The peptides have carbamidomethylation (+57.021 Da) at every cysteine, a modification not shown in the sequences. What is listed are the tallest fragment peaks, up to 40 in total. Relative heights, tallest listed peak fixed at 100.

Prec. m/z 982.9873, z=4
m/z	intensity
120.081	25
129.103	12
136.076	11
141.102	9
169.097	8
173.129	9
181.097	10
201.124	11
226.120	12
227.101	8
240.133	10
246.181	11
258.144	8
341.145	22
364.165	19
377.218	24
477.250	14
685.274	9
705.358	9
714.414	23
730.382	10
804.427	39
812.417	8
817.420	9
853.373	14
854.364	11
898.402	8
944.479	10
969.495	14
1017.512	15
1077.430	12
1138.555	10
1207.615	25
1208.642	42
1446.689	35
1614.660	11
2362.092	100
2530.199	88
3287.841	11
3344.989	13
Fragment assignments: [(120.081, "imm. F"), (129.103, "y1-H2O"), (136.076, "imm. Y"), (173.129, "a2"), (201.124, "b2"), (240.133, "b3-H2O"), (246.181, "y2"), (258.144, "b3"), (341.145, "internal-PEN"), (714.414, "b7"), (1017.512, "y16^2+"), (1138.555, "y19^2+"), (1446.689, "y11")]
Best match: ISGFPLVQDTPENPASGGQFPQSKPTLYDYFWDVK 60%; something unlisted 40%
Precursor neutral mass: 3927.920 Da

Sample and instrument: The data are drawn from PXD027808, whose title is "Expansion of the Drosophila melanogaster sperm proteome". The sample derives from Drosophila melanogaster. Conditions of this sample: strain: w1118; material: sperm from seminal vesicles; time: 7 days old; medium: cornmeal medium. For digestion, trypsin was used. Data acquired on Q Exactive.